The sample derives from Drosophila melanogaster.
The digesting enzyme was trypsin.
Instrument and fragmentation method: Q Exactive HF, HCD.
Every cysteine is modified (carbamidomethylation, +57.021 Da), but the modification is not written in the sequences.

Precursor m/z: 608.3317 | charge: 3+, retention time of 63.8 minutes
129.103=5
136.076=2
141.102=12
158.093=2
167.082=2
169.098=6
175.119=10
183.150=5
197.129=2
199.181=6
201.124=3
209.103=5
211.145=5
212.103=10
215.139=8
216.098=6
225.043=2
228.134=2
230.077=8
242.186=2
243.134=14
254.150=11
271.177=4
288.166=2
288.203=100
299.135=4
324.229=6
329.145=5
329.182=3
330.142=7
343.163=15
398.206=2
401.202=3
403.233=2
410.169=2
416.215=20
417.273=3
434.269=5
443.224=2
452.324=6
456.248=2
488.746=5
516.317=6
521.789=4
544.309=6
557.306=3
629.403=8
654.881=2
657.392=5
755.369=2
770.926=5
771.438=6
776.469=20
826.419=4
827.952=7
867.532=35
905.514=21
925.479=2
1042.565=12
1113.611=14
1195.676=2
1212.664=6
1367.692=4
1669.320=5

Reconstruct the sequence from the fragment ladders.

Neutral mass 1821.973 Da (precursor m/z 608.3317, 3+).

y ladder (C-terminus first), start = water + proton (19.018):
y1 175.119: +156.101 = R
y2 288.203: +113.084 = L/I
y3 403.233: +115.030 = D
y4 516.317: +113.084 = L/I
y5 629.403: +113.086 = L/I
y6 776.469: +147.066 = F
y7 905.514: +129.045 = E
y8 1042.565: +137.051 = H
y9 1113.611: +71.046 = A
y10 1212.664: +99.053 = V
Delta mass, final y ion to intact peptide (MH+): 610.32 = a gap, not read here

That gives <gap 610.32>VAHEFLLDLR; these steps do not settle the rest. Each L may be isoleucine.

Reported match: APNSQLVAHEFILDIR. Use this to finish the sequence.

610.32 = APNSQL (calculated 610.307)
Its calculated mass is 1821.974 Da, and the precursor gives 1821.973.

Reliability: very strong, 99%
Fragment matches:
a2	141.102
y1-NH3	158.093
b2	169.098
y1	175.119
internal AH	209.103
internal PN	212.103
internal SQ	216.098
y2-NH3	271.177
y2	288.203
internal PNS	299.135
internal SQL	329.182
internal NSQ	330.142
y3	403.233
internal NSQL	443.224
y4	516.317
y8++	521.789
y9++	557.306
y5	629.403
y11-NH3++	654.881
y13++	770.926
y6	776.469
y14++	827.952
y7	905.514
y8	1042.565
y9	1113.611
y10	1212.664
Likely co-fragmented peptide: GTIEIINDVPILKPGDK, charge 3, m/z 608.02; its peaks: b4 401.202, y4 416.215, y5 544.309, y6 657.392, y8 867.532, y11 1195.676